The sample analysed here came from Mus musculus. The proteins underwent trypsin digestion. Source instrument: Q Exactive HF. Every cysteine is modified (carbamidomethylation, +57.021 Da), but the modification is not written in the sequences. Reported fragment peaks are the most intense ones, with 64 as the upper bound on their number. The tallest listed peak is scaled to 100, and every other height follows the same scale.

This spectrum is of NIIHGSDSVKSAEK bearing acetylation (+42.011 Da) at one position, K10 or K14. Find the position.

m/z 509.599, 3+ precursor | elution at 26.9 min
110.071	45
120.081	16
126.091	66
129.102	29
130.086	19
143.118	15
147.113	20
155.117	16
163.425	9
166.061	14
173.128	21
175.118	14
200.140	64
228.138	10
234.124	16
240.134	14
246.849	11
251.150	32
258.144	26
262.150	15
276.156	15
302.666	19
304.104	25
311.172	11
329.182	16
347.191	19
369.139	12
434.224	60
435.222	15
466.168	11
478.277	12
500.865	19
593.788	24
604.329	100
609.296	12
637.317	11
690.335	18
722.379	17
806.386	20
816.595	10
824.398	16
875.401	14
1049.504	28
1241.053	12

A fit to y(1) at 147.113, y(3) at 347.191 and y(4) at 434.224 is obtained with K10 and not with K14. Localized to K10: NIIHGSDSVK(ac)SAEK.

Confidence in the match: confident, 99%
Fragment ions: 604.329: y(5) | 126.091: imm. K(ac)-NH3 | 200.140: a(2) | 434.224: y(4) | 110.071: imm. H | 251.150: int IH | 129.102: y(1)-H2O | 1049.504: y(10) | 258.144: y(2)-H2O | 593.788: y(11)++ | 806.386: b(8)-H2O | 147.113: y(1) | 130.086: y(1)-NH3 | 302.666: y(5)++ | 347.191: y(3) | 824.398: b(8) | 329.182: y(3)-H2O | 276.156: y(2) | 143.118: imm. K(ac) | 478.277: b(4) | 228.138: b(2)